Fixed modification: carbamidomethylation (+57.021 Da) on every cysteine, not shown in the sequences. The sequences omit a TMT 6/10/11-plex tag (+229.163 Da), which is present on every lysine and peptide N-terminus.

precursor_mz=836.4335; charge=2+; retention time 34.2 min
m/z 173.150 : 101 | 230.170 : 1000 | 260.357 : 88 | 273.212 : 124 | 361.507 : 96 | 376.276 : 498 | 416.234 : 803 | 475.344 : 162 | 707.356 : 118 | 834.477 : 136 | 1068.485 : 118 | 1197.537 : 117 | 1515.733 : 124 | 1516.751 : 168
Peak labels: 230.170: whole tag, 273.212: a_1, 376.276: y_1, 416.234: b_2, 475.344: y_2, 707.356: b_5, 834.477: y_5, 1068.485: b_8, 1197.537: b_9
Top candidate: ADFSGMTEEVK (99%)
Mods: only the fixed ones
Elemental formula: C67[13C]8H120N14[15N]2O24S
Theoretical neutral mass: 1670.8591 Da
Error: -4.0 ppm
Backbone bonds with an ion: 6 of 10
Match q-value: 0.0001
Precursor neutral mass: 1670.852 Da

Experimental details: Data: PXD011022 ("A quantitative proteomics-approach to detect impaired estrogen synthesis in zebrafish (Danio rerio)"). Sample: Danio rerio. Sample details: material: testis; time: 21 days exposure. The proteins were cleaved with trypsin. Measurements were performed with Q Exactive as the instrument.